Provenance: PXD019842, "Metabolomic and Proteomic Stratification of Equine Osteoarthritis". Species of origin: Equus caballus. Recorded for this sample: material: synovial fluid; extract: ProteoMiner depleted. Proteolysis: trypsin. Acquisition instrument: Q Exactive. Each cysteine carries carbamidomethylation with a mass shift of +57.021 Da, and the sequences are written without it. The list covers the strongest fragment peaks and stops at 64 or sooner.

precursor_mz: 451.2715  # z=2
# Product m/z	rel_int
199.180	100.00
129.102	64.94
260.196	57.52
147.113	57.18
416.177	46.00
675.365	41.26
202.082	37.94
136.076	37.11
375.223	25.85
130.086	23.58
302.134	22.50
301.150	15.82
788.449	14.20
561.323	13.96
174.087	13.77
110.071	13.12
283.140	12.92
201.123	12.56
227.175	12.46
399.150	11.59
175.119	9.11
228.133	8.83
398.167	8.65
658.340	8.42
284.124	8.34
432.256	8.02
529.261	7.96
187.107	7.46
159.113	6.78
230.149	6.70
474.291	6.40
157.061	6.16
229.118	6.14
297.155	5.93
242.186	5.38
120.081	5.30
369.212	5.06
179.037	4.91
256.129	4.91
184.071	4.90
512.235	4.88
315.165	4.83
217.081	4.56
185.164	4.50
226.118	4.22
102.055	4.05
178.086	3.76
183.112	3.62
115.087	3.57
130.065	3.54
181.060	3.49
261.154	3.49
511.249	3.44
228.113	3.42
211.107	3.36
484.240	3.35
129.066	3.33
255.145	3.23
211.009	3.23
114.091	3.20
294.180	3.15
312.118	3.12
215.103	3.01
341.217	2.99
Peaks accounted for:
m/z 129.10: y1-H2O+
m/z 130.09: y1-NH3+
m/z 147.11: y1+
m/z 159.11: internal SV-CO
m/z 174.09: internal NS-CO
m/z 184.07: internal NS-H2O
m/z 187.11: internal SV
m/z 199.18: a2+
m/z 201.12: internal DI-CO
m/z 202.08: internal NS
m/z 215.10: internal VD
m/z 227.18: b2+
m/z 228.13: internal IN
m/z 229.12: internal DI
m/z 242.19: y2-H2O+
m/z 260.20: y2+
m/z 283.14: internal NSV-H2O
m/z 284.12: internal SVD-H2O
m/z 297.16: internal INS-H2O
m/z 301.15: internal NSV
m/z 302.13: internal SVD
m/z 315.17: internal INS
m/z 341.22: b3+
m/z 375.22: y3+
m/z 416.18: internal NSVD
m/z 474.29: y4+
m/z 561.32: y5+
m/z 658.34: y6-NH3+
m/z 675.37: y6+
m/z 788.45: y7+
Rank 1: IINSVDIK, 0.99
Mods: none
Molecular formula: C40H72N10O13
Calculated mass: 900.5280 Da
Bonds covered: 7 of 7
Taxon: Equus caballus
Residues whose order the peaks leave open: none